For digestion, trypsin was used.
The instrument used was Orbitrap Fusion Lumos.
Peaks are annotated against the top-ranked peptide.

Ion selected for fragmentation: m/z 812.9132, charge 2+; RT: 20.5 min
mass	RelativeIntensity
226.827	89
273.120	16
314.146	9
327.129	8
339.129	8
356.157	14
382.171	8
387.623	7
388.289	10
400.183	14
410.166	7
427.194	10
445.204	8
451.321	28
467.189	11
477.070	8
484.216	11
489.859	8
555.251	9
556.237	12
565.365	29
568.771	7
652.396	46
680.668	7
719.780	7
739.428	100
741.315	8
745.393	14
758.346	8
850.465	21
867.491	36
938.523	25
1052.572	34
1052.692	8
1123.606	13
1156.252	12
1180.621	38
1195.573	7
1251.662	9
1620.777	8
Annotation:
451.321 → y1 +K(+304.21)
565.365 → y2 +N
652.396 → y3 +S
739.428 → y4 +S
867.491 → y5 +Q
938.523 → y6 +A
1052.572 → y7 +N
1123.606 → y8 +A
1180.621 → y9 +G
1251.662 → y10 +A
273.120 → b3 +TGN
445.204 → b5 +TA
758.346 → b9
850.465 → y5-NH3
356.157 → b4-H2O
427.194 → b5-H2O
484.216 → b6-H2O
555.251 → b7-H2O
556.237 → b7-NH3
741.315 → b9-NH3
314.146 → NAQ internal
Proposed peptide: TGNTAGANAQSSNK(+304.21) - 99%
Explained intensity: 66% | Backbone bonds with an ion: 11 of 13 | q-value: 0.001 | Organism: Bdellovibrio bacteriovorus | Observed mass: 1623.812 Da | Residues whose order the peaks leave open: T1-N3